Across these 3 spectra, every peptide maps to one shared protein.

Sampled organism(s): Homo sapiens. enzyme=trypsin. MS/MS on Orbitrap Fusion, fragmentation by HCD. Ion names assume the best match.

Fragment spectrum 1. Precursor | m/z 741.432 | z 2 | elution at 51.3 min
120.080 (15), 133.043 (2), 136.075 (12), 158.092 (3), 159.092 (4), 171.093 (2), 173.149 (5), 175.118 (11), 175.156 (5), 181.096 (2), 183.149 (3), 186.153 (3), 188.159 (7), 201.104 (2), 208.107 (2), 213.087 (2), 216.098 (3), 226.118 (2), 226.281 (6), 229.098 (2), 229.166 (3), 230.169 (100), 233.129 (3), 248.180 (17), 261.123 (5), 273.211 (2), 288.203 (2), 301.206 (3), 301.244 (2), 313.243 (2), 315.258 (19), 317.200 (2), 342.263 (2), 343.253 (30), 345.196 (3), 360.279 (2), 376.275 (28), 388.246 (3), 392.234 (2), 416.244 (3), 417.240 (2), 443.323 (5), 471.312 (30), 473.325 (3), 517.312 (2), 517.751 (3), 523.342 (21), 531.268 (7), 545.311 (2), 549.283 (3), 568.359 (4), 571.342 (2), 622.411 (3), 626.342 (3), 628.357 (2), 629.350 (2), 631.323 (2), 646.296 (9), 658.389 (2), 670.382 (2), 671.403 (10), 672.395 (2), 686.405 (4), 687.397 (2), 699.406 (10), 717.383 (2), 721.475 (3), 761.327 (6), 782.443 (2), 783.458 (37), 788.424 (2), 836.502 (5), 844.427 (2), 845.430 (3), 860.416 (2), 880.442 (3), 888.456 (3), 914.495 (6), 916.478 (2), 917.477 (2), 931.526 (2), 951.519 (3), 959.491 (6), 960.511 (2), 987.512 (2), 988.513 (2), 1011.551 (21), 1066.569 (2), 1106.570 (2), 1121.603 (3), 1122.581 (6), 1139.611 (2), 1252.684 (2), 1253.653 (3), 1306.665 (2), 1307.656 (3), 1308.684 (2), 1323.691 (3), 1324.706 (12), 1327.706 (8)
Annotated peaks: 120.080 -> F immonium, 136.075 -> Y immonium, 230.169 -> tag ion, 315.258 -> a1, 343.253 -> b1, 376.275 -> y1, 392.234 -> y4++, 471.312 -> b2, 523.342 -> y2, 568.359 -> b3, 686.405 -> y3, 699.406 -> b4, 783.458 -> y4, 914.495 -> y5, 1011.551 -> y6, 1122.581 -> y7-NH3, 1139.611 -> y7
Best match: (+229.16)-IQPMPYFK(+229.16)
Match probability: 99%
Could also be: n/a

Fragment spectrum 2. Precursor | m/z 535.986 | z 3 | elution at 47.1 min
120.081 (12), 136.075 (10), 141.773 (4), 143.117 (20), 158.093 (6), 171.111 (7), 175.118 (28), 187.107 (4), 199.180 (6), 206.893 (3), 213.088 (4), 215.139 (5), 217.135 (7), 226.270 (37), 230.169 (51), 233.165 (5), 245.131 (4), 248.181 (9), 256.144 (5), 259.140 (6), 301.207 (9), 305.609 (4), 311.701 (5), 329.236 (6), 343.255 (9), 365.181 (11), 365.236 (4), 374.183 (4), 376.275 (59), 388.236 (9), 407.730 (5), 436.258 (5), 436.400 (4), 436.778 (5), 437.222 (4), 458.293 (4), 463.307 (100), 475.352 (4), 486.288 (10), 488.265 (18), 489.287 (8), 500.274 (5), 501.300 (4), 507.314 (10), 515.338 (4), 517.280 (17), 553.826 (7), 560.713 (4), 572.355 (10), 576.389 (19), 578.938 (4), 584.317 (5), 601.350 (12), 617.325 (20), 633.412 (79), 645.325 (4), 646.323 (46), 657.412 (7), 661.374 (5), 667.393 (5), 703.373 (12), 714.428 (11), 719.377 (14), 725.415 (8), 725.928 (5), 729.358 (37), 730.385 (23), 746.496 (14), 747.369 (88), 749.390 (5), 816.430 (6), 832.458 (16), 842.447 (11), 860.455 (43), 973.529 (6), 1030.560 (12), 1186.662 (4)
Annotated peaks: 143.117 -> int. LG-CO, 171.111 -> int. LG, 215.139 -> int. TL, 230.169 -> tag ion, 301.207 -> b1, 365.236 -> y5-NH3++, 376.275 -> y1, 388.236 -> b2, 463.307 -> y2, 489.287 -> a3, 517.280 -> b3, 576.389 -> y3, 601.350 -> y9-NH3++, 633.412 -> y4, 646.323 -> b4, 719.377 -> a5, 729.358 -> b5-H2O, 746.496 -> y5, 747.369 -> b5, 832.458 -> a6, 842.447 -> b6-H2O, 860.455 -> b6, 973.529 -> b7, 1030.560 -> b8
Best match: (+229.16)-ASEETLLGISK(+229.16)
Match probability: 99%
Could also be: n/a

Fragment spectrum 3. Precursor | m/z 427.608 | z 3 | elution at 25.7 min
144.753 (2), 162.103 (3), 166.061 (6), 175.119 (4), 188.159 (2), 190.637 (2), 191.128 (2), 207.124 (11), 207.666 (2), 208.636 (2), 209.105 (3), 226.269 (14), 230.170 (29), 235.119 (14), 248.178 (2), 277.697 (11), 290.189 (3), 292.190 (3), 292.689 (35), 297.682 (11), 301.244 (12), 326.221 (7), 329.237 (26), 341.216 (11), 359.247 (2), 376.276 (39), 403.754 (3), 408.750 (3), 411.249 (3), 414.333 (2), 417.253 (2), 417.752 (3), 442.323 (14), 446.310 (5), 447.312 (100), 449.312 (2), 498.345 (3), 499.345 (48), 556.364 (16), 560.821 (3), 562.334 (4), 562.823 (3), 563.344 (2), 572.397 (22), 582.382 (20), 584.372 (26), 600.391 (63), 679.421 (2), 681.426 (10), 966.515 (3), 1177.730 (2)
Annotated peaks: 207.124 -> int. PH-CO, 209.105 -> int. HA, 230.170 -> tag ion, 235.119 -> int. PH, 292.689 -> y3++, 301.244 -> a1, 329.237 -> b1, 341.216 -> y4++, 359.247 -> y1-NH3, 376.276 -> y1, 408.750 -> b6-H2O++, 411.249 -> y6-H2O++, 417.752 -> b6++, 442.323 -> b2, 447.312 -> y2, 499.345 -> b3, 572.397 -> a4, 582.382 -> b4-H2O, 584.372 -> y3, 600.391 -> b4, 681.426 -> y4
Best match: (+229.16)-VIGTPHAK(+229.16)
Match probability: 99%
Could also be: n/a

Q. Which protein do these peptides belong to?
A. Nucleolus and neural progenitor protein (NEPRO, Q6NW34).

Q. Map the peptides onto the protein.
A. IQPMPYFK (211-218), ASEETLLGISK (268-278), VIGTPHAK (348-355).

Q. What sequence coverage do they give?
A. 27 of the 567 residues, or 5%.